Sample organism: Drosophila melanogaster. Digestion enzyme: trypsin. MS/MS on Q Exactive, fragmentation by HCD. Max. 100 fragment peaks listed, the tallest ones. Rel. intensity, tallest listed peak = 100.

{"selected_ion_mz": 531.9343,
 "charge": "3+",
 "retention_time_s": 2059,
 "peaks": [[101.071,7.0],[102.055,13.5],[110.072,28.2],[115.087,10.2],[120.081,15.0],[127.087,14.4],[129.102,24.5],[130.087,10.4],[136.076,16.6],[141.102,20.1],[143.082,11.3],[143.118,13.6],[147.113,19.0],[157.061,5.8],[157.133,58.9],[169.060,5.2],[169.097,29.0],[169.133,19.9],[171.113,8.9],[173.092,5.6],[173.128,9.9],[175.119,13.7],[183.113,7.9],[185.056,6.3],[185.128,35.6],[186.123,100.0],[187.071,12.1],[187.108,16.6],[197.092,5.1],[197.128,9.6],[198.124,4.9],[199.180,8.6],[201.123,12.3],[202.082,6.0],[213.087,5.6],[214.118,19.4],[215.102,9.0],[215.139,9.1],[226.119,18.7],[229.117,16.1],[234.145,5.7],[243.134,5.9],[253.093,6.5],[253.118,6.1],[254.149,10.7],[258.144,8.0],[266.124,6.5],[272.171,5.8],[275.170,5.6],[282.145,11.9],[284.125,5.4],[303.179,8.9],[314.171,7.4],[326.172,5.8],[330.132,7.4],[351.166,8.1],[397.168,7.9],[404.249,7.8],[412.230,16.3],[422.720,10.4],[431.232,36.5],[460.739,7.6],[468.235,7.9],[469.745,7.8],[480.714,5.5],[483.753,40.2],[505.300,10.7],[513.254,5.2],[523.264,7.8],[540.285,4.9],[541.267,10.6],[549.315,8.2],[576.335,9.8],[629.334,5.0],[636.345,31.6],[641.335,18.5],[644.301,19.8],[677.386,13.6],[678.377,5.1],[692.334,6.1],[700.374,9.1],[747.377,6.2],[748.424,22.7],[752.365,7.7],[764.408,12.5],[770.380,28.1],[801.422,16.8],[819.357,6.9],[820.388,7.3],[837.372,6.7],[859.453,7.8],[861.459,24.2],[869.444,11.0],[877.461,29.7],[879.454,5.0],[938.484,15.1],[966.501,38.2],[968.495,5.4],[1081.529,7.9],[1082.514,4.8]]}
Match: NVEGLDPVETQHQK [0.99]
Modifications: none; Calculated monoisotopic mass: 1592.7794 Da; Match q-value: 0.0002; Protein: DNA-directed RNA polymerase II subunit RPB2 (Polr2B, P08266); Protein positions: 134-147; Organism: Drosophila melanogaster; Residues the ladder does not order: N1-V2, E3-L5
Peak assignments: y1 at 147.113, y2 at 275.170, y3 at 412.230, y4 at 540.285, y5 at 641.335, y6 at 770.380, y7 at 869.444, y8 at 966.501, y8++ at 483.753, y9 at 1081.529, y9++ at 541.267, b2 at 214.118, y1-H2O at 129.102, y1-NH3 at 130.087, y2-NH3 at 258.144, y4-NH3 at 523.264, y6-H2O at 752.365, b2-NH3 at 197.092, a2 at 186.123, internal LDP at 326.172, internal PVETQH at 692.334, imm Q at 101.071, imm E at 102.055, imm H at 110.072